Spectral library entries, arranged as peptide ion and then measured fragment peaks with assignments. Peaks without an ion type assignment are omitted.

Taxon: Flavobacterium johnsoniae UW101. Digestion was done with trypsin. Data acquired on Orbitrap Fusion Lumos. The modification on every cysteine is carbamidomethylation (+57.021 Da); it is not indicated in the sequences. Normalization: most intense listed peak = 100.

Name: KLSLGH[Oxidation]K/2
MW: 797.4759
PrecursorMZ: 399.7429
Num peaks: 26
86.096 9 immonium L/I
101.106 8 a1
110.070 6 immonium H
129.101 100 y1-H2O
130.085 9 y1-NH3
147.112 18 y1
173.127 9 int(LS-CO)
201.122 11 int(LS)
211.081 8 int(GH[Oxidation])
224.175 10 b2-H2O
225.159 6 b2-NH3
242.185 7 b2
283.139 24 y2-NH3
300.165 6 y2
324.165 9 int(LGH[Oxidation])
339.176 14 y3-H2O
357.186 31 y3
391.231 7 precursor-NH3^2+
411.196 19 int(SLGH[Oxidation])
452.260 3 y4-H2O
470.270 28 y4
539.290 15 y5-H2O
557.301 88 y5
634.362 3 b6-H2O
652.373 16 b6
670.384 37 y6
Match probability: 90%